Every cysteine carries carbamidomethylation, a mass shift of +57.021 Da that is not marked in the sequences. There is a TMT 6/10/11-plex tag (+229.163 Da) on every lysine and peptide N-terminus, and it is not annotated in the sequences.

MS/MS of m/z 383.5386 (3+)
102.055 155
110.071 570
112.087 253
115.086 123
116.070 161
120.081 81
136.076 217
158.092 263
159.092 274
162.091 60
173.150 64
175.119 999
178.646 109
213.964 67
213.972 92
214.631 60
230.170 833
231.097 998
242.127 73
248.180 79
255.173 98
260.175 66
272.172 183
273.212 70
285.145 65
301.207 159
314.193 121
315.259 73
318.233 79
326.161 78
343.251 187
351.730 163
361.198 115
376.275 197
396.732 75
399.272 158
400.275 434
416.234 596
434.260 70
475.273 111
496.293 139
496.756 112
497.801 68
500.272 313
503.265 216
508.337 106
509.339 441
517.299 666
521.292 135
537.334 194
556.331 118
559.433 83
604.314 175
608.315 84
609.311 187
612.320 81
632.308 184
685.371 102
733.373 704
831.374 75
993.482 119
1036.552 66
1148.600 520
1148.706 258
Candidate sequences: {"ADSEWRR": "strong"}
Modified residues: only the fixed ones
Order not shown by the fragments: W5-R6
Annotation:
ion	m/z
E immonium	102.06
R-NH3 immonium	112.09
y1-NH3	158.09
W immonium	159.09
y1	175.12
cleaved tag	230.17
a1	273.21
b1	301.21
y2-NH3	314.19
b2	416.23
a3	475.27
y3-NH3	500.27
b3	503.27
y3	517.30
a4	604.31
b4	632.31
y5	733.37
y6-NH3	831.37
precursor	1148.60

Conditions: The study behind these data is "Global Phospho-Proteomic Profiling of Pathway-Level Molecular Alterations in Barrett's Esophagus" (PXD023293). The sample derives from Homo sapiens. The enzyme used for digestion was trypsin. Data acquired on Q Exactive HF-X. Fragments with a clear isotope pattern were recalculated as singly charged ions.